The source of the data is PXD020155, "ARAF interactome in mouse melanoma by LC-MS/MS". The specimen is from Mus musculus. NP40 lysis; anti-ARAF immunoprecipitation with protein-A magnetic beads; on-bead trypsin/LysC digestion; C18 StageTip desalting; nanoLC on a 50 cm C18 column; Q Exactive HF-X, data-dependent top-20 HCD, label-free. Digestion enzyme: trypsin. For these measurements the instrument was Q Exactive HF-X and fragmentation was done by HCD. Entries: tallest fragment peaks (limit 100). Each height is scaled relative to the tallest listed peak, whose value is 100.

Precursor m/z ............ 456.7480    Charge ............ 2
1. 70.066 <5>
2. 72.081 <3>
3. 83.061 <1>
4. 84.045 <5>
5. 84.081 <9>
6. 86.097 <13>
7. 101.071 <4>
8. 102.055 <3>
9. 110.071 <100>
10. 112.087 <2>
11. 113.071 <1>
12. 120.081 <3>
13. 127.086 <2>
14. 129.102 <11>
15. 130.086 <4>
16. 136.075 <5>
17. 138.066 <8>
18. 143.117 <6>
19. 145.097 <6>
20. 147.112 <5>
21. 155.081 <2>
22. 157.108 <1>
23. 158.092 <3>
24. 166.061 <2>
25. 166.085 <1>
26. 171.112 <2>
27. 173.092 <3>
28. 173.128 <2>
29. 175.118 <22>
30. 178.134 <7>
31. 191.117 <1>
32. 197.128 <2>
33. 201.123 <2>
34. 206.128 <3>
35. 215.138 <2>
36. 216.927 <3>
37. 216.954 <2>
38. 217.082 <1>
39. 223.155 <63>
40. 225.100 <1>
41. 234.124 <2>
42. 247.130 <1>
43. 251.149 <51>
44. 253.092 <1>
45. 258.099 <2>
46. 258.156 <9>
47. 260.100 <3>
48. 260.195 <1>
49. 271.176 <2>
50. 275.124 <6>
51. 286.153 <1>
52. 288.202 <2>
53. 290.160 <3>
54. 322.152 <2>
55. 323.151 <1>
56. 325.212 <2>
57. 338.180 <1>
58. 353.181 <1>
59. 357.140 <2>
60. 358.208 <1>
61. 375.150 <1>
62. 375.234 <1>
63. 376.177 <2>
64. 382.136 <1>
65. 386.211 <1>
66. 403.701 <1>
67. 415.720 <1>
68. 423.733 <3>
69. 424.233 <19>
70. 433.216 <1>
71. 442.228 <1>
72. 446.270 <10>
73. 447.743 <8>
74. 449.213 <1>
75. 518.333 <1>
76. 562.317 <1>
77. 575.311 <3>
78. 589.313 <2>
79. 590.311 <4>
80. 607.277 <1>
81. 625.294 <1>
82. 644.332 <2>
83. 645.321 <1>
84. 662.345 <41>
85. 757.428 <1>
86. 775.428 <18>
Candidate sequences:
1. HLSEASIR	very strong
Molecular formula: C38H65N13O13 | Calculated monoisotopic mass: 911.4825 Da | Error: -1.1 ppm | Protein match: A-kinase anchoring protein 17A (Akap17a, A0AAA9WW07) | Organism: Mus musculus
Fragment ions: y1 at 175.118, y2 at 288.202, y3 at 375.234, y4 at 446.270, y5 at 575.311, y6 at 662.345, y7 at 775.428, b2 at 251.149, b3 at 338.180, b6 at 625.294, y1-H2O at 157.108, y1-NH3 at 158.092, y2-NH3 at 271.176, y3-NH3 at 358.208, y6-H2O at 644.332, y6-NH3 at 645.321, b4-H2O at 449.213, b6-H2O at 607.277, a2 at 223.155, parent-H2O 2+ at 447.743, LS-CO internal at 173.128, LS internal at 201.123, SE internal at 217.082, SEAS internal at 375.150, immonium E-H2O at 84.045, immonium L/I at 86.097, immonium E at 102.055, immonium H at 110.071, immonium R-NH3 at 112.087